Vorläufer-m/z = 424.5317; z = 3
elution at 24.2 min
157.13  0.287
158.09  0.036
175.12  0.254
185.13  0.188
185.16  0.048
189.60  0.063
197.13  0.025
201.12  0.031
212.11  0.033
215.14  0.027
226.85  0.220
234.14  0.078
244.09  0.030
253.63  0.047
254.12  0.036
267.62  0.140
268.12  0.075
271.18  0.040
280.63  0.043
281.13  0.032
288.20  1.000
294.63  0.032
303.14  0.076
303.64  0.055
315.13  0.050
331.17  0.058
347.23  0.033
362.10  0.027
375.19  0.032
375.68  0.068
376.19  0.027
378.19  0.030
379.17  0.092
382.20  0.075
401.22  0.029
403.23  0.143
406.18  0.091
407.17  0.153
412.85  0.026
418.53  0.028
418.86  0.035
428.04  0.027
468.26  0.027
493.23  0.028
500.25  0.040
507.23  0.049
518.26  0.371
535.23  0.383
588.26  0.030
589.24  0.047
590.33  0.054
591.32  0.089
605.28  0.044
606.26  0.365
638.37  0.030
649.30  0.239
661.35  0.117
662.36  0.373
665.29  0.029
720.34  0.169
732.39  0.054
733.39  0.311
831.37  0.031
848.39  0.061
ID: QGTHQAMDDIR (99%)
Modifications: none; Molecular formula: C50H82N18O19S; Calculated monoisotopic mass: 1270.5724 Da; Bonds covered: 8 of 10; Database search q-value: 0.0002; Precursor neutral mass: 1270.573 Da; Order not shown by the fragments: Q1-T3
Peak annotations:
m/z 288.20: y(2)
m/z 535.23: b(5)-NH3
m/z 518.26: y(4)
m/z 606.26: b(6)-NH3
m/z 175.12: y(1)
m/z 649.30: y(5)
m/z 720.34: y(6)
m/z 407.17: b(4)-NH3
m/z 403.23: y(3)
m/z 267.62: b(5)-H2O²⁺
m/z 406.18: b(4)-H2O
m/z 303.14: b(6)-H2O²⁺
m/z 268.12: b(5)-NH3²⁺
m/z 848.39: y(7)
m/z 303.64: b(6)-NH3²⁺
m/z 605.28: b(6)-H2O
m/z 271.18: y(2)-NH3
m/z 500.25: y(4)-H2O
m/z 158.09: a(2)
m/z 418.86: prec-H2O³⁺ 13C
m/z 831.37: y(7)-NH3
m/z 418.53: prec-H2O³⁺
m/z 493.23: y(8)²⁺
m/z 362.10: internal MDD

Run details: Source species: Escherichia coli. Recorded for this sample: material: cells. Protease used: trypsin. Fragmentation used: HCD.